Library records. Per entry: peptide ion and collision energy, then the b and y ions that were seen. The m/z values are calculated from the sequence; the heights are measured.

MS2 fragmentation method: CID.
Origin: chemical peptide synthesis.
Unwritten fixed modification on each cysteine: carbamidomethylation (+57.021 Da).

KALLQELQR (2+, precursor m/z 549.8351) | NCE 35
175.1190	8	y1
200.1394	6	b2
303.1775	8	y2
313.2234	13	b3
393.7271	2	y6++
398.7500	4	b7++
416.2616	30	y3
426.3075	26	b4
450.2691	3	y7++
485.7876	3	y8++
545.3042	17	y4
673.3628	87	y5
683.4086	13	b6
786.4468	76	y6
796.4927	9	b7
899.5309	81	y7
924.5513	13	b8
970.5680	100	y8

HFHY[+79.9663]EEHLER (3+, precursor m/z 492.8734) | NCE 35
175.1190	17	y1
211.6004	4	b3++
277.6559	16	y4++
285.1346	35	b2
304.1616	11	y2
333.1152	23	b4++
342.1772	9	y5++
397.6365	14	b5++
406.6985	8	y6++
417.2456	29	y3
422.1935	9	b3
462.1578	47	b6++
528.2133	21	y7++
530.6873	23	b7++
554.3045	12	y4
587.2293	10	b8++
596.7428	100	y8++
651.7506	17	b9++
665.2231	4	b4
670.2770	60	y9++
683.3471	6	y5
794.2657	11	b5
812.3897	6	y6
923.3083	8	b6

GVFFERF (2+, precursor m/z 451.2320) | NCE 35
157.0972	11	b2
166.0863	6	y1
304.1656	25	b3
322.1874	12	y2
368.6925	6	b6++
373.1870	100	y5++
422.7213	9	y6++
580.2766	3	b5
598.2984	36	y4
736.3777	12	b6
745.3668	53	y5

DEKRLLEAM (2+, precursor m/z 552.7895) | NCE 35
221.0954	11	y2
245.0768	7	b2
350.1380	3	y3
378.2242	4	b6++
430.7548	75	y7++
442.7455	21	b7++
463.2221	2	y4
478.2640	52	b8++
495.2761	100	y8++
529.2729	8	b4
576.3062	3	y5
642.3569	8	b5
732.4073	12	y6
755.4410	28	b6
860.5023	8	y7
884.4836	22	b7
955.5208	9	b8

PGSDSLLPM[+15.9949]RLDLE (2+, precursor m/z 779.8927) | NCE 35
242.1135	1	b3
357.1405	24	b4
444.1725	3	b5
535.7686	2	b10++
557.2566	6	b6
558.3101	3	y9++
592.3106	4	b11++
645.3566	4	y5
649.8241	35	b12++
670.3406	28	b7
706.3661	15	b13++
731.3663	1	y13++
767.3934	1	b8
792.3920	1	y6
889.4448	100	y7
914.4288	2	b9
1002.5289	22	y8
1070.5299	2	b10
1115.6129	5	y9
1183.6140	2	b11
1202.6449	12	y10
1298.6409	3	b12
1317.6719	2	y11

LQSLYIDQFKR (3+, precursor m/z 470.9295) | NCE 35
225.6448	4	y3++
242.1499	9	b2
485.2613	5	y7++
541.8033	4	y8++
585.3193	100	y9++
649.3486	9	y10++

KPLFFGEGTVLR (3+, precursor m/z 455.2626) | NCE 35
170.1232	2	b3++
175.1190	5	y1
194.1394	2	y3++
226.1550	5	b2
244.6632	2	y4++
273.1739	12	y5++
288.2030	67	y2
317.1916	5	b5++
337.6952	100	y6++
339.2391	20	b3
345.7023	20	b6++
366.2060	8	y7++
387.2714	45	y3
410.2236	92	b7++
438.7343	25	b8++
439.7402	12	y8++
486.3075	35	b4
488.3191	20	y4
489.2582	32	b9++
513.2744	5	y9++
538.7924	22	b10++
545.3406	48	y5
569.8164	2	y10++
595.3344	5	b11++
633.3759	35	b5
674.3832	18	y6
690.3973	40	b6
731.4046	5	y7
819.4399	25	b7
876.4614	2	b8

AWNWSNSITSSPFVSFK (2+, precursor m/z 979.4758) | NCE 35
294.1812	3	y2
372.1666	14	b3
381.2133	22	y3
449.7371	7	y8++
480.2816	19	y4
500.2609	5	y9++
556.8030	5	y10++
558.2460	17	b4
600.3190	7	y11++
627.3501	8	y5
645.2780	25	b5
657.3405	5	y12++
700.8564	27	y13++
724.4028	64	y6
759.3209	20	b6
793.8961	25	y14++
811.4349	44	y7
846.3529	19	b7
850.9175	46	y15++
898.4669	42	y8
943.9572	25	y16++
959.4370	24	b8
999.5146	100	y9
1060.4846	14	b9
1112.5986	36	y10
1147.5167	17	b10
1199.6306	53	y11
1234.5487	15	b11
1313.6736	39	y12
1331.6014	10	b12
1400.7056	37	y13
1478.6699	8	b13
1577.7383	19	b14
1586.7849	25	y14
1664.7704	10	b15
1700.8279	7	y15
1811.8387	7	b16

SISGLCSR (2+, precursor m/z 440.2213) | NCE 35
201.1234	25	b2
262.1510	2	y2
288.1554	5	b3
340.1632	17	y6++
396.7053	1	y7++
422.1816	14	y3
458.2609	2	b5
535.2657	3	y4
592.2872	9	y5
679.3192	100	y6

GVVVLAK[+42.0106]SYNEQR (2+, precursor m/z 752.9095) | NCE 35
256.1656	4	b3
303.1775	17	y2
355.2340	6	b4
432.2201	30	y3
468.3181	13	b5
519.2542	1	y8++
537.3031	2	b10++
539.3552	19	b6
546.2631	45	y4
575.7962	3	y9++
601.8244	14	b11++
625.3304	14	y10++
665.8537	9	b12++
674.8646	7	y11++
709.4607	91	b7
724.3988	4	y12++
796.4927	100	b8
959.5560	15	b9
966.4639	30	y7
1037.5011	31	y8
1073.5990	22	b10
1150.5851	16	y9
1202.6416	17	b11
1249.6536	2	y10
1330.7002	16	b12

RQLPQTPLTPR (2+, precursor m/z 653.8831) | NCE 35
272.1717	17	y2
285.1670	6	b2
292.1818	1	y5++
312.1848	9	b5++
362.7086	2	b6++
373.2194	6	y3
398.2510	18	b3
406.7349	2	y7++
411.2350	2	b7++
455.2613	4	y8++
467.7771	3	b8++
486.3035	3	y4
495.3038	2	b4
511.8033	2	y9++
518.3009	9	b9++
566.8273	11	b10++
575.8326	3	y10++
583.3562	25	y5
623.3624	100	b5
684.4039	8	y6
724.4100	41	b6
812.4625	4	y7
821.4628	2	b7
909.5153	71	y8
934.5469	33	b8
1022.5993	36	y9
1035.5946	80	b9
1132.6473	20	b10
1150.6578	60	y10

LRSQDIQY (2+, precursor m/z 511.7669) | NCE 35
182.0812	34	y1
270.1924	6	b2
310.1397	25	y2
357.2245	14	b3
421.2299	100	b7++
423.2238	6	y3
485.2831	7	b4
538.2507	2	y4
600.3100	11	b5
713.3940	61	b6
753.3414	7	y6
841.4526	94	b7